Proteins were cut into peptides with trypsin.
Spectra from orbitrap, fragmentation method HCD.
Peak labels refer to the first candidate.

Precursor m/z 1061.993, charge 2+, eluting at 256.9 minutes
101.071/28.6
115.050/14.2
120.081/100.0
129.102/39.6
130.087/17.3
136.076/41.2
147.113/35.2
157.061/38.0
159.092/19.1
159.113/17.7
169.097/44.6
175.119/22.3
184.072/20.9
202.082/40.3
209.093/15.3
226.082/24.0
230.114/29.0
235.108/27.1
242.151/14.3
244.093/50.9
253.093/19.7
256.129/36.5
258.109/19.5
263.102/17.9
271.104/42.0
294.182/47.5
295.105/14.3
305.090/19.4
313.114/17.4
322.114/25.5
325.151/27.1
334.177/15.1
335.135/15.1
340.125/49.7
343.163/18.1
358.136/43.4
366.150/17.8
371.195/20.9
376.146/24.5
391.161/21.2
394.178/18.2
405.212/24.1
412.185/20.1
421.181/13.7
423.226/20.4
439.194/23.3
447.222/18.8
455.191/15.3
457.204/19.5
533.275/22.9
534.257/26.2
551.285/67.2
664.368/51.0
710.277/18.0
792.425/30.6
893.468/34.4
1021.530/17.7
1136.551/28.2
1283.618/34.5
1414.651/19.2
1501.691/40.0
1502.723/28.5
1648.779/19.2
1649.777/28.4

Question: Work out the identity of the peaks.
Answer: 147.113 y1+ +K; 294.182 y2+ +F; 423.226 y3+ +E; 551.285 y4+ +Q; 664.368 y5+ +I; 792.425 y6+ +Q; 893.468 y7+ +T; 1021.530 y8+ +Q; 1136.551 y9+ +D; 1283.618 y10+ +F; 1414.651 y11+ +M; 1501.691 y12+ +S; 1648.779 y13+ +F; 115.050 b2+ +GG; 202.082 b3+ +S; 376.146 b5+ +SS; 129.102 y1-H2O+; 130.087 y1-NH3+; 405.212 y3-H2O+; 533.275 y4-H2O+; 534.257 y4-NH3+; 184.072 b3-H2O+; 271.104 b4-H2O+; 358.136 b5-H2O+; 457.204 b6-H2O+; 230.114 int QT; 235.108 int FS; 242.151 int QI; 244.093 int DQ; 258.109 int QE; 263.102 int FD; 334.177 int SVF; 366.150 int FSM; 371.195 int IQE; 391.161 int FDQ; 101.071 Imm-Q; 120.081 Imm-F; 1649.777 y13+ iso1

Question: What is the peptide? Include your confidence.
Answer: GGSSSVFSMFDQTQIQEFK (secure)

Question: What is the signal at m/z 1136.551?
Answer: m/z 1136.551 is y9+: the last 9 residues (DQTQIQEFK), charge 1+.

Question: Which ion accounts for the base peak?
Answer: The ion observed at m/z 120.081 is Imm-F. It represents the immonium ion of phenylalanine.

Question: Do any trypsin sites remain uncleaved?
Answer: None.

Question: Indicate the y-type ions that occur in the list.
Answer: y1, y2, y3, y4, y5, y6, y7, y8, y9, y10, y11, y12 and y13.